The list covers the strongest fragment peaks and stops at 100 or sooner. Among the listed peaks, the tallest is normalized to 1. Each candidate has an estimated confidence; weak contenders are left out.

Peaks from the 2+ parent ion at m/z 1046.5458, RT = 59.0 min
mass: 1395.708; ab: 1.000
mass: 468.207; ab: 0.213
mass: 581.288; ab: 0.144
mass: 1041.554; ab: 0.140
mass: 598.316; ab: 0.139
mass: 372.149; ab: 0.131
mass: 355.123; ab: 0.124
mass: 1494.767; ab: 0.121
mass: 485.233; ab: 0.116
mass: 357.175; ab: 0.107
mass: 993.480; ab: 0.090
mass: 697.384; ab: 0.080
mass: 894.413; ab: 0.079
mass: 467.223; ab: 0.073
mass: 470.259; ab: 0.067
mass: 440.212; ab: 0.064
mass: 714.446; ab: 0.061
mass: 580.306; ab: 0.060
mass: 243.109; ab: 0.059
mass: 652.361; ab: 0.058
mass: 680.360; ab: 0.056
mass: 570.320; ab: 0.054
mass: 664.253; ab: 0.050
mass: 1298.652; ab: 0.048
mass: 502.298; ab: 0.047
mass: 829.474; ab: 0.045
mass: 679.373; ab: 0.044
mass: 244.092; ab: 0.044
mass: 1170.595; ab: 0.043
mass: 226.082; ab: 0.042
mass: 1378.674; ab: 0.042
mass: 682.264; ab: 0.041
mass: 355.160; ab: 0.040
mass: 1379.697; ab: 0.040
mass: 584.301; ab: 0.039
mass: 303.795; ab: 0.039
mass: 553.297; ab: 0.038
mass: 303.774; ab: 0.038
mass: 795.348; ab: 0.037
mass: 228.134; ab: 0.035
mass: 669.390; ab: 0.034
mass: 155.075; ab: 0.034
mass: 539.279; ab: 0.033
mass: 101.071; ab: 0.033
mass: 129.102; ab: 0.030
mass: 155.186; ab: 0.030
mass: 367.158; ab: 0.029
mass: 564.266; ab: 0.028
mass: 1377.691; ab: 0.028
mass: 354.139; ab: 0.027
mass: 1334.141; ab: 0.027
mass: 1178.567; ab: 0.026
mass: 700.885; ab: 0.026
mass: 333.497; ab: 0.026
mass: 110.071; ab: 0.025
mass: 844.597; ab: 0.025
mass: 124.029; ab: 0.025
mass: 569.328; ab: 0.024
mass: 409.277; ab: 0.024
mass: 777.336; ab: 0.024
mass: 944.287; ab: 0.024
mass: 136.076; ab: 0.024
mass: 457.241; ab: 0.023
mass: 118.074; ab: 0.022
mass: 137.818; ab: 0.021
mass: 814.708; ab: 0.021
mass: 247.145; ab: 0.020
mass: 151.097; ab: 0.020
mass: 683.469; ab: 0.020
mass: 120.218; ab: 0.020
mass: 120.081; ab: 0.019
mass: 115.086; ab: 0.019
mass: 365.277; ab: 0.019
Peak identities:
y5	502.30
y7 +IV	714.45
y8 +D	829.47
y10 +PD	1041.55
y11 +E	1170.60
y13 +GA	1298.65
y14 +P	1395.71
y15 +V	1494.77
b2 +QN	243.11
b3 +E	372.15
b4 +L	485.23
b5 +L	598.32
b6 +V	697.38
y1-H2O	129.10
y14-H2O	1377.69
b2-NH3	226.08
b3-H2O	354.14
b3-NH3	355.12
b4-H2O	467.22
b4-NH3	468.21
b5-H2O	580.31
b5-NH3	581.29
b6-H2O	679.37
b6-NH3	680.36
a1	101.07
a4	457.24
a5	570.32
a6	669.39
int. NE	244.09
int. PGAE	355.16
int. NEL	357.18
int. NELL	470.26
Call: QNELLVPGAEPDDIVVANAK
Confidence in the match: 0.99
PTMs: none | Chemical formula: C91H150N24O32 | Calculated monoisotopic mass: 2091.0848 Da | Precursor error: -3.7 ppm | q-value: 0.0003

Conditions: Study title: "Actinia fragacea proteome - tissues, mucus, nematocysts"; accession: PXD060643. The material is from Actinia fragacea. The sample: extract: SDT buffer protein extract, trypsin digest. Peptides were generated by digestion with trypsin. Spectra from Q Exactive HF, fragmentation method HCD.